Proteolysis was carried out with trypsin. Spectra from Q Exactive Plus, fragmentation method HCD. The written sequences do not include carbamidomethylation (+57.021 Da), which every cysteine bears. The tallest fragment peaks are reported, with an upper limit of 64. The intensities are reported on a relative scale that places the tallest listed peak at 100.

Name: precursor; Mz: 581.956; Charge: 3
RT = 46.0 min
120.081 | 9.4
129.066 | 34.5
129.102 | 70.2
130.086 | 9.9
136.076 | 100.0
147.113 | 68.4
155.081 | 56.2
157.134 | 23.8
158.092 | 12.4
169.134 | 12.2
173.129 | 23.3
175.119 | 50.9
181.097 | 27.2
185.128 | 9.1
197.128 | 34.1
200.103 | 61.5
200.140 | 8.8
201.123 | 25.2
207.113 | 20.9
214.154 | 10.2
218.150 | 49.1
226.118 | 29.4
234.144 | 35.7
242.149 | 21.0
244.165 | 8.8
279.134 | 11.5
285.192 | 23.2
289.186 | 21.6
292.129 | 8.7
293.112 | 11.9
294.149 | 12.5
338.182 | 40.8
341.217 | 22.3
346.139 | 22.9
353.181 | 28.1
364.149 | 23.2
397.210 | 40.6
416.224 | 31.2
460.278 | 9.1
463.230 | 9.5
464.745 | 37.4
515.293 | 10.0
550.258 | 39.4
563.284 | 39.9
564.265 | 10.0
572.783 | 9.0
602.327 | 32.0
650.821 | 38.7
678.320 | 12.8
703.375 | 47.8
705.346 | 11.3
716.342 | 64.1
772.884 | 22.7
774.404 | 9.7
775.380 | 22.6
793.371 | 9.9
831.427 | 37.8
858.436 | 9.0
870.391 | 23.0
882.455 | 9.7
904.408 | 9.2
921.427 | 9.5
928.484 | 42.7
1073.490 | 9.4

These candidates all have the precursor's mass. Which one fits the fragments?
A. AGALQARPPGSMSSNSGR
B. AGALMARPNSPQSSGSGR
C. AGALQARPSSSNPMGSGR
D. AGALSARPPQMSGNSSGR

Candidate B.

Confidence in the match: secure, 99%
Annotation:
129.066 → b2+
158.092 → y1-NH3+
175.119 → y1+
200.103 → b3+
242.149 → int(GAL)
463.230 → y5+
550.258 → y6+
650.821 → y13++
678.320 → y7+
716.342 → y14++
772.884 → y15++
775.380 → y8+
882.455 → b9+
1073.490 → y11+